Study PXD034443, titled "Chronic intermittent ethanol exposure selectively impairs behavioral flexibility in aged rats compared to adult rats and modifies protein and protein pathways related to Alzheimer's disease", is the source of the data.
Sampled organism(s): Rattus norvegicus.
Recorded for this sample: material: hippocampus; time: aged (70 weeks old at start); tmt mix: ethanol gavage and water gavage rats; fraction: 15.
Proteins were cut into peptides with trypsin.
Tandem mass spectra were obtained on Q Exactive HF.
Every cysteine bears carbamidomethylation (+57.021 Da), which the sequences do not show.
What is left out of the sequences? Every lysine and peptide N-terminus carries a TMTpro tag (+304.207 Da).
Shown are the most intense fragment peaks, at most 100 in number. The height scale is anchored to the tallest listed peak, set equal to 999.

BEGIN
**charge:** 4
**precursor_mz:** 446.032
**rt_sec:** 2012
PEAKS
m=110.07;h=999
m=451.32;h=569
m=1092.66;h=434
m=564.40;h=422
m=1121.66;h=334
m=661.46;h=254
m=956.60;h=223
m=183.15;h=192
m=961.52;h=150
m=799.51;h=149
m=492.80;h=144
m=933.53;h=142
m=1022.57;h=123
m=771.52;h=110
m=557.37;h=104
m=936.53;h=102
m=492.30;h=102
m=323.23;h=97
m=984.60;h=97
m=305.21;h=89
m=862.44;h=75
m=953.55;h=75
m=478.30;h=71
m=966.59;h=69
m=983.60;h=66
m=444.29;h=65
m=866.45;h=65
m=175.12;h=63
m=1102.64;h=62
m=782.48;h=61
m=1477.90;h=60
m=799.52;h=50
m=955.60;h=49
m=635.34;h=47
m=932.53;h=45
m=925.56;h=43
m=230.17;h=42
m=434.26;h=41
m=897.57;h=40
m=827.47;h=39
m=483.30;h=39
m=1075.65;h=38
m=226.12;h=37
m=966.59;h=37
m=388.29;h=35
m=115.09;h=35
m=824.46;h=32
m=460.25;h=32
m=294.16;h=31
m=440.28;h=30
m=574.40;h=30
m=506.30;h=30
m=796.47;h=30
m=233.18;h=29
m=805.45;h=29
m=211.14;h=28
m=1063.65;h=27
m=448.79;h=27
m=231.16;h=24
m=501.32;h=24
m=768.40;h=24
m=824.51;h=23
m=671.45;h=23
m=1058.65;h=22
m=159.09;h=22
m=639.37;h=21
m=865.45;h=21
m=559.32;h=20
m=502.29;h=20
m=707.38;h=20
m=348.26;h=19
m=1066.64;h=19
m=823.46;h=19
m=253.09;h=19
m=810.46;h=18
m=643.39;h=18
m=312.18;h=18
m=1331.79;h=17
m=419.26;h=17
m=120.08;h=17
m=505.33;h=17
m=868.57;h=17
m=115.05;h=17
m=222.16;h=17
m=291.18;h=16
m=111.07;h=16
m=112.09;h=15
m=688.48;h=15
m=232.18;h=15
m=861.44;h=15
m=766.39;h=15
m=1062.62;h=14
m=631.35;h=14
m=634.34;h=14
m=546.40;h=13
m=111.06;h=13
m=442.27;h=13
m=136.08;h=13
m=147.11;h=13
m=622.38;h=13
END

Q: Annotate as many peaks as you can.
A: 110.07 immonium H, 112.09 immonium R-17, 183.15 int. IP-28, 211.14 int. IP, 226.12 int. PQ, 231.16 b1^2+, 305.21 tag ion, 448.79 b5^2+, 451.32 y1, 483.30 b6-18^2+, 492.30 b6^2+, 546.40 a2, 557.37 b2-17, 564.40 y2, 574.40 b2, 661.46 y3, 671.45 b3, 771.52 a4, 782.48 b4-17, 799.51 b4, 955.60 a6, 983.60 b6, 1102.64 b7-18

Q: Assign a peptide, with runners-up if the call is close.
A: RIPQPSHPLK
Match probability: 99%